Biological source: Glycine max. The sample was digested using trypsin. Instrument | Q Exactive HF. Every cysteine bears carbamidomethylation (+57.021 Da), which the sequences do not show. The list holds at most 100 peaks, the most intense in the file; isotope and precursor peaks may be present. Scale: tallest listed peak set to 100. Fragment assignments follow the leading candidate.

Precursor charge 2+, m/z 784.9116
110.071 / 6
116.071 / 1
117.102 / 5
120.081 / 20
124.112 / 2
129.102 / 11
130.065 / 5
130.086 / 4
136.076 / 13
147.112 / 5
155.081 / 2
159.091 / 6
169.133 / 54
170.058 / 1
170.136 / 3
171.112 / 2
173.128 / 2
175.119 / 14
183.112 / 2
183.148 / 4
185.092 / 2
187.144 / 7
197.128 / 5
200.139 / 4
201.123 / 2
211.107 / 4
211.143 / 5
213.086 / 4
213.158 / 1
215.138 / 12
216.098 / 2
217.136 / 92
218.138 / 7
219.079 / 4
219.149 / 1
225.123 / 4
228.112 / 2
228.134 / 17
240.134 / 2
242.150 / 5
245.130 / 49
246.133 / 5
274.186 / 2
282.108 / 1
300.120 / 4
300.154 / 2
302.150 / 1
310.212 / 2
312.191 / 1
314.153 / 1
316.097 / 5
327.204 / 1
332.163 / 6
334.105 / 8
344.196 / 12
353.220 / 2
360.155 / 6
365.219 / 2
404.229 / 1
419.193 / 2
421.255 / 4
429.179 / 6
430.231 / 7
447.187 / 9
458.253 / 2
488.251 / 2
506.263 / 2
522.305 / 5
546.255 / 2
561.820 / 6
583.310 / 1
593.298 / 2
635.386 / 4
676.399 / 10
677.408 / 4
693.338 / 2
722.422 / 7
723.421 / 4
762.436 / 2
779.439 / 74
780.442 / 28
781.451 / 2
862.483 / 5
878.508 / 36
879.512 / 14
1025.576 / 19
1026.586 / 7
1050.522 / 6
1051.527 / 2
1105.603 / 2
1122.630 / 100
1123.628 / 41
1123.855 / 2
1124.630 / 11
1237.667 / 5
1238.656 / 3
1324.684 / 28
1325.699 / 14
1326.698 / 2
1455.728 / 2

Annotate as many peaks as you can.
1122.630 y10+ | 217.136 a2+ | 779.439 y7+ | 245.130 b2+ | 1123.628 y10+ isotope | 878.508 y8+ | 1324.684 y12+ | 780.442 y7+ isotope | 120.081 Imm-F | 1025.576 y9+ | 879.512 y8+ isotope | 1325.699 y12+ isotope | 175.119 y1+ | 344.196 internal-PFV | 215.138 internal-LT | 1124.630 y10+ 2nd isotope | 447.187 b4+ | 334.105 internal-MSD | 218.138 a2+ isotope | 1026.586 y9+ isotope | 722.422 y6+ | 187.144 internal-LT-CO | 561.820 y10++ | 332.163 b3+ | 360.155 internal-DPF | 429.179 b4-H2O+ | 316.097 internal-MSD-H2O | 246.133 b2+ isotope | 1237.667 y11+ | 522.305 y4+ | 197.128 internal-LT-H2O | 219.079 internal-MS | 213.086 internal-DP | 300.120 internal-SDP | 421.255 y3+ | 635.386 y5+ | 723.421 y6+ isotope | 1105.603 y10-NH3+ | 274.186 y2+ | 781.451 y7+ 2nd isotope | 183.112 internal-SL-H2O | 185.092 internal-DP-CO | 1455.728 y13+ | 488.251 internal-PFVGS | 1326.698 y12+ 2nd isotope | 173.128 internal-SL-CO | 419.193 a4+ | 201.123 internal-SL | 282.108 internal-SDP-H2O | 314.153 b3-H2O+ | 404.229 y3-NH3+

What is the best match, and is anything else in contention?
IMSDPFVGSLTFVR (almost certain, 99%)
Another precursor seems to contribute: VQVDTYWPTLFAK (2+, m/z 784.41): 147.112 y1+ | 228.134 b2+ | 327.204 b3+ | 365.219 y3+ | 676.399 y6+ | 862.483 y7+